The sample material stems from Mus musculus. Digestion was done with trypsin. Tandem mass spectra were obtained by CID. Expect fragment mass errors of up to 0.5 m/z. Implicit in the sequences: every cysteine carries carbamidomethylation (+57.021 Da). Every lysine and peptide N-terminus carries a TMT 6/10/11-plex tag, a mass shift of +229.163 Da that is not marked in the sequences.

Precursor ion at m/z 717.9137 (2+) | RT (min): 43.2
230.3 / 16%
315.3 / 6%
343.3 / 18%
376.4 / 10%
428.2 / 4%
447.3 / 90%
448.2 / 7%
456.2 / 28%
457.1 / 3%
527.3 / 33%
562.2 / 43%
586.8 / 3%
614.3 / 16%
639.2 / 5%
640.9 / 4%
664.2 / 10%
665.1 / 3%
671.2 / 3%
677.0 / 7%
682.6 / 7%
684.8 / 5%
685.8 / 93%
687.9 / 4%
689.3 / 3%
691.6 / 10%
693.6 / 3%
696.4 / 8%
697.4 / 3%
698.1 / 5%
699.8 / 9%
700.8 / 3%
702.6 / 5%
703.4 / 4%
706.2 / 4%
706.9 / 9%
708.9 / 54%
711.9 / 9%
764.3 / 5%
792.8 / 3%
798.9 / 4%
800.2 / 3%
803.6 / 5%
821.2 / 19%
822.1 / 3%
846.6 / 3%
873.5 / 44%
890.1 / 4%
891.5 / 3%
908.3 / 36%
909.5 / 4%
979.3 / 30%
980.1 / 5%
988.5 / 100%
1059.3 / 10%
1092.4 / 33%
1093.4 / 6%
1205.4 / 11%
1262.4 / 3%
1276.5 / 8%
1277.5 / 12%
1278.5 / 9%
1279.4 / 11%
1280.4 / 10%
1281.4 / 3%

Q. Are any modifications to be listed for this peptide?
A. No, none.

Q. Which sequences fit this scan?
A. LLASGSDDAK
Certainty: confident
Lower-ranked matches: none

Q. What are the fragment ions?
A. 988.5 = b8, 447.3 = y2, 708.9 = precursor-H2O(2+), 873.5 = b7, 562.2 = y3, 908.3 = y7, 1092.4 = y9, 527.3 = b3, 979.3 = y8, 456.2 = b2, 821.2 = y6, 343.3 = b1, 614.3 = b4, 376.4 = y1, 1059.3 = b9, 448.2 = y2 isotope, 1093.4 = y9 isotope, 315.3 = a1, 764.3 = y5, 980.1 = y8 isotope, 909.5 = y7 isotope, 428.2 = a2, 671.2 = b5, 457.1 = b2 isotope, 822.1 = y6 isotope

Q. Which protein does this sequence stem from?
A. E3 ubiquitin-protein ligase COP1 (Cop1, Q9R1A8), residues 530 to 539.

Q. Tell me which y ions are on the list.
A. y1, y2, y3, y5, y6, y7, y8 and y9.